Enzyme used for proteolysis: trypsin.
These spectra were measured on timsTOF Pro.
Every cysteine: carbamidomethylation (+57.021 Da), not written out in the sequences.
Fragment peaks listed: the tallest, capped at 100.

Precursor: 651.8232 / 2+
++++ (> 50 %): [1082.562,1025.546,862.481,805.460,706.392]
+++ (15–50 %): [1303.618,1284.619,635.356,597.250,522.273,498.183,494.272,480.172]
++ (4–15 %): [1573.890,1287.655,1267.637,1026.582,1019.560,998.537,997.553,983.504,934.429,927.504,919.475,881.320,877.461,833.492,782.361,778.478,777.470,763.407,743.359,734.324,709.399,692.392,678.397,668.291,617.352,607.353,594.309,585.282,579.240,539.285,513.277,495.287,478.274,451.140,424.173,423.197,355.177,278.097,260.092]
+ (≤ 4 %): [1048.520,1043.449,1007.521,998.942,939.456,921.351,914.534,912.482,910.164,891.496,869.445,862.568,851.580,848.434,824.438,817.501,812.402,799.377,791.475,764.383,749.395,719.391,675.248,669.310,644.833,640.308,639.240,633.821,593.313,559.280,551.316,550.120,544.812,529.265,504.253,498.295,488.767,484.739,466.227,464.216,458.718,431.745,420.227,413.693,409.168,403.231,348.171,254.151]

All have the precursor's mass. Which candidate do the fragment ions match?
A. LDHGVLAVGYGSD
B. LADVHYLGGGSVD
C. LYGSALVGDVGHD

A. The matched b and y ions number 15 for A, 2 for B and 0 for C.

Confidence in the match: 0.99
Fragment ions: 260.092: y3-18, 278.097: y3, 348.171: b3-18, 403.231: b8^2, 423.197: b4, 431.745: b9^2, 480.172: y5-18, 494.272: a5, 498.183: y5, 504.253: b5-18, 513.277: b10^2, 522.273: b5, 579.240: y6-18, 597.250: y6, 617.352: b6-18, 635.356: b6, 668.291: y7, 678.397: a7, 706.392: b7, 777.470: a8, 805.460: b8, 862.481: b9, 997.553: a10, 1007.521: b10-18, 1025.546: b10, 1082.562: b11